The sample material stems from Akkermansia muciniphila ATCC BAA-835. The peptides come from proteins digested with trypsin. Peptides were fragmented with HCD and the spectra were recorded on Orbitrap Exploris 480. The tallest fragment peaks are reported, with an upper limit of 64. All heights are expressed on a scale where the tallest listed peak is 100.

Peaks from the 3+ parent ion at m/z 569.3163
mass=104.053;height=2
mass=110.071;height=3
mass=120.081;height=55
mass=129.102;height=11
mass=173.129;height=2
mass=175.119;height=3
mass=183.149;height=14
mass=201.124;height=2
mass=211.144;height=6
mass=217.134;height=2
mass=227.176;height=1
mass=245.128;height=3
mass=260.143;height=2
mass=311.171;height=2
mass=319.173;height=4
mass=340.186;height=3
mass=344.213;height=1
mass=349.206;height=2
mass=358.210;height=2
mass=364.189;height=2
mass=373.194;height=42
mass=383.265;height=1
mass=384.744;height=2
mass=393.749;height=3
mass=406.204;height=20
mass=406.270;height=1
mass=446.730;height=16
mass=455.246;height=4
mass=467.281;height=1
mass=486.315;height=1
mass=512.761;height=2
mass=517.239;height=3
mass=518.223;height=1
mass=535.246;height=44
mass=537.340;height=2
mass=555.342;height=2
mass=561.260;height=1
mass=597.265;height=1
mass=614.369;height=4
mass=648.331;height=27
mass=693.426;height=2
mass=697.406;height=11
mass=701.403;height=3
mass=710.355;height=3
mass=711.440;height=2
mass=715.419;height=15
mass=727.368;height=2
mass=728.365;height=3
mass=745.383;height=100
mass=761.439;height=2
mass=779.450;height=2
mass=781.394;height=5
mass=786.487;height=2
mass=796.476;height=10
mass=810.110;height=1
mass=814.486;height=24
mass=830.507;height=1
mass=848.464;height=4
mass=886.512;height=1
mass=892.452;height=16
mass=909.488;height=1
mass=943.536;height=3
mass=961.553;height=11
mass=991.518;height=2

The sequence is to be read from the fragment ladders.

Precursor: m/z 569.3163; charge: 3+; neutral mass: 1704.927 Da.

y ladder from the C-terminus, baseline water + proton = 19.018:
y1 175.119: +156.101 = R
y3 319.173: +144.054 = possibly G + S (order not shown)
y4 406.204: +87.031 = S
y5 535.246: +129.042 = E
y6 648.331: +113.085 = L/I
y7 745.383: +97.052 = P
y8 892.452: +147.069 = F
y9 991.518: +99.066 = V
MH+ minus the last y ion: 714.42 = an unread stretch

The b-ion series, read from the N-terminus, with a start of 1.007 (one proton):
b2 260.143: +259.136 = possibly K + M (order not shown)
b4 486.315: +226.172 = perhaps L/I + L/I
b ion 614.369: +128.054 = possibly Q, or A + G (order not shown)
b ion 715.419: +101.050 = T
b ion 814.486: +99.067 = V
b ion 961.553: +147.067 = F

What the steps support is <259.136><226.172><128.054>TVFPLES<144.054>R; they leave the rest open. Leu and Ile weigh the same, so both are written L.

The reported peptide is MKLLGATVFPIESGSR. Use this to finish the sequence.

MK weighs 259.135, for the gap of 259.136.
LL weighs 226.168, for the gap of 226.172.
GA weighs 128.059, for the gap of 128.054.
GS weighs 144.053, for the gap of 144.054.
Peptide mass: 1704.923 Da (calculated).

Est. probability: 0.99
Labelled peaks: 104.053 is immonium M, 120.081 is immonium F, 173.129 is internal TV-CO, 175.119 is y1, 183.149 is internal PI-CO, 201.124 is internal TV, 211.144 is internal PI, 217.134 is internal FP-CO, 227.176 is internal LL, 245.128 is internal FP, 260.143 is b2, 319.173 is y3, 340.186 is internal PIE, 349.206 is b7-H2O++, 358.210 is b7++, 364.189 is y7-H2O++, 373.194 is y7++, 406.204 is y4, 446.730 is y8++, 486.315 is b4, 517.239 is y5-H2O, 518.223 is y5-NH3, 535.246 is y5, 614.369 is b6, 648.331 is y6, 697.406 is b7-H2O, 715.419 is b7, 727.368 is y7-H2O, 745.383 is y7, 786.487 is a8, 796.476 is b8-H2O, 814.486 is b8, 892.452 is y8, 943.536 is b9-H2O, 961.553 is b9, 991.518 is y9